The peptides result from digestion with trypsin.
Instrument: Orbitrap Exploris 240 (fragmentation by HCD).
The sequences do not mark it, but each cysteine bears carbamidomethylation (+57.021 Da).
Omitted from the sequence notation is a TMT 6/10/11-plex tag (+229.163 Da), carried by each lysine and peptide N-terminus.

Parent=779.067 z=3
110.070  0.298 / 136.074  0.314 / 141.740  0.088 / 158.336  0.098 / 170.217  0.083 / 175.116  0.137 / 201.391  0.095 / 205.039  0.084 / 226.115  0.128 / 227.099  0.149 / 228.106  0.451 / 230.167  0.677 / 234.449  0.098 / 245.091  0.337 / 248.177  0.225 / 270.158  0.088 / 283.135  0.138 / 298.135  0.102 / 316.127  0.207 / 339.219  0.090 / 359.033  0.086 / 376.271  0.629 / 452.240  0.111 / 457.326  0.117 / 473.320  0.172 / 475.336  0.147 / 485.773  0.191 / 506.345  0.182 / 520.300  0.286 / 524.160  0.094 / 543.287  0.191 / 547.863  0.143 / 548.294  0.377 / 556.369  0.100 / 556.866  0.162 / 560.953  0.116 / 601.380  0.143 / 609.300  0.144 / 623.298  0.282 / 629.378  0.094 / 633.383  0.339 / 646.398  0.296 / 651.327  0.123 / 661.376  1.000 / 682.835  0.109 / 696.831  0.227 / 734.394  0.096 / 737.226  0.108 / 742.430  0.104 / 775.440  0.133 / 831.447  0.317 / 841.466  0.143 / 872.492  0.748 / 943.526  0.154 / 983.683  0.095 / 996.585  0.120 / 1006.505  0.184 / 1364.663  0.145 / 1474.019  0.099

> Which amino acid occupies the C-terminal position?
Lysine [K].

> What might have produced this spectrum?
- GGGFLPM[+15.9949]TPM[+15.9949]AAAPEGNVK | 99%

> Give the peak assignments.
661.376 b5; 872.492 y6; 230.167 intact tag; 376.271 y1; 548.294 b4; 633.383 a5; 646.398 y4; 520.300 a4; 316.127 internal-PM[+15.9949]A; 1006.505 b8; 943.526 y7; 475.336 y2; 841.466 b7-CH4SO; 775.440 y5; 457.326 y2-H2O; 298.135 internal-APE; 629.378 y4-NH3

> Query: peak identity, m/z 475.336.
m/z: 475.336 | Ion: y2 | Description: the last 2 residues (VK), charge 1+

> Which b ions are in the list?
b4, b5 and b8.

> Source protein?
Inositol 1,4,5-trisphosphate-gated calcium channel ITPR1 (Itpr1, P11881), residues 938 to 956.

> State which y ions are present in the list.
y1, y2, y4, y5, y6 and y7.